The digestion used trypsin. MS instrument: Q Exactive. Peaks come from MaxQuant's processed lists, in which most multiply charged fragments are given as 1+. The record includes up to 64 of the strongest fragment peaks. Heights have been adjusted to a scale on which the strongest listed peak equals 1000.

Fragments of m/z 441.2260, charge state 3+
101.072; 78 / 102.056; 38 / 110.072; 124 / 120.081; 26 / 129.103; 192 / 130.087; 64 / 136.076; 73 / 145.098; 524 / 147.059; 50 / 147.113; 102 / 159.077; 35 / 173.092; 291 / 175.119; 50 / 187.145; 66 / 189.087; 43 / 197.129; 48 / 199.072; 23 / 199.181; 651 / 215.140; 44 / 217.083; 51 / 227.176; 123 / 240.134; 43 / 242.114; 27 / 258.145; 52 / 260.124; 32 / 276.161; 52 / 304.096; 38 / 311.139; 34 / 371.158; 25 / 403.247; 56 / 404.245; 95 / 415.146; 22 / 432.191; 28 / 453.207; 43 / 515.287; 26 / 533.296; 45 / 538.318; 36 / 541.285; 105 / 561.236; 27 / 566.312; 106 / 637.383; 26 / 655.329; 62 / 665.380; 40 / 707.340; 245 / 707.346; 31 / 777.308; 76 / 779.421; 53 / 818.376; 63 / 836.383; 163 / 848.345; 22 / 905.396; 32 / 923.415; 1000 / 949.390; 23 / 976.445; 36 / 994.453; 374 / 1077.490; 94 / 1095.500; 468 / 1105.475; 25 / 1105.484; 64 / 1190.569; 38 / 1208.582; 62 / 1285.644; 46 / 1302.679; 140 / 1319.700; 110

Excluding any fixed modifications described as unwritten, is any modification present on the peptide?
Yes, it bears propionamide on C7.

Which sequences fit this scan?
IITASEC(pam)EKEK [fairly high]

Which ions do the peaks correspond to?
| m/z | ion |
|---|---|
| 102.056 | imm. E |
| 129.103 | y1-H2O |
| 130.087 | y1-NH3 |
| 145.098 | internal-TA-CO |
| 147.113 | y1 |
| 159.077 | internal-AS |
| 173.092 | internal-TA |
| 187.145 | internal-IT-CO |
| 189.087 | internal-SE-CO |
| 197.129 | internal-IT-H2O |
| 199.072 | internal-SE-H2O |
| 199.181 | a2 |
| 215.140 | internal-IT |
| 217.083 | internal-SE |
| 227.176 | b2 |
| 242.114 | internal-TAS-H2O |
| 258.145 | y2-H2O |
| 260.124 | internal-TAS |
| 304.096 | internal-EC(pam) |
| 432.191 | internal-C(pam)EK |
| 453.207 | y7-H2O^2 |
| 515.287 | y4-H2O |
| 533.296 | y4 |
| 561.236 | internal-EC(pam)EK |
| 707.340 | y5 |
| 818.376 | y6-H2O |
| 836.383 | y6 |
| 923.415 | y7 |
| 976.445 | y8-H2O |
| 994.453 | y8 |
| 1077.490 | y9-H2O |
| 1095.500 | y9 |
| 1190.569 | y10-H2O |
| 1208.582 | y10 |

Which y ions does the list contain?
y1, y4, y5, y6, y7, y8, y9 and y10.

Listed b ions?
b2.

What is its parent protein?
Uncharacterized protein (Tb11.02.0350, Q386N5), residues 195 to 205.

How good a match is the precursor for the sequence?
Computed m/z 441.2271, giving -2.5 ppm error.